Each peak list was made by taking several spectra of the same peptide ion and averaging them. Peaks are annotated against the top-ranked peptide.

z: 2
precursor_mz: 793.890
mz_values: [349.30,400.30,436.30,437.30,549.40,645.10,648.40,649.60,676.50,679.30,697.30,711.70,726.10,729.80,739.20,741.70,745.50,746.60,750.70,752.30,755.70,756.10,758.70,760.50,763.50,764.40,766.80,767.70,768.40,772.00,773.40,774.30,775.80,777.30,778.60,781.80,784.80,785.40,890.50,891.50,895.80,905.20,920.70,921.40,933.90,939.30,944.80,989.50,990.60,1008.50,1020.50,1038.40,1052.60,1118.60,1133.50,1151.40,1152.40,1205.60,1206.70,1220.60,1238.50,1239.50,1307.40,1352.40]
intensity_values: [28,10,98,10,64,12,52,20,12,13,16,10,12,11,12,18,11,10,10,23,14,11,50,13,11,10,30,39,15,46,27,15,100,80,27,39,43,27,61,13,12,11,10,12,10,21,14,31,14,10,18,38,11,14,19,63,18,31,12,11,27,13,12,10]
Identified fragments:
m/z 436.30: y4
m/z 777.30: y7
m/z 549.40: y5
m/z 1151.40: b10
m/z 890.50: y8
m/z 648.40: y6
m/z 784.80: precursor-H2O++
m/z 1038.40: b9
m/z 1205.60: y11
m/z 989.50: y9
m/z 349.30: y3
m/z 1238.50: b11
m/z 939.30: b8
m/z 649.60: y6 isotope
m/z 1133.50: b10-H2O
m/z 1152.40: b10 isotope
m/z 1020.50: b9-H2O
m/z 697.30: b6
m/z 1118.60: y10
m/z 990.60: y9 isotope
m/z 679.30: b6-H2O
m/z 891.50: y8 isotope
m/z 1239.50: b11 isotope
m/z 921.40: b8-H2O
m/z 1206.70: y11 isotope
m/z 1220.60: b11-H2O
m/z 437.30: y4 isotope
Likeliest peptide: M[+15.9949]SFSEVLEVISSSR, high, 99%

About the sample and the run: The sample was sourced from Schizosaccharomyces pombe. Fragmented by CID. Fragments were measured at unit resolution, so match them within 0.5 m/z.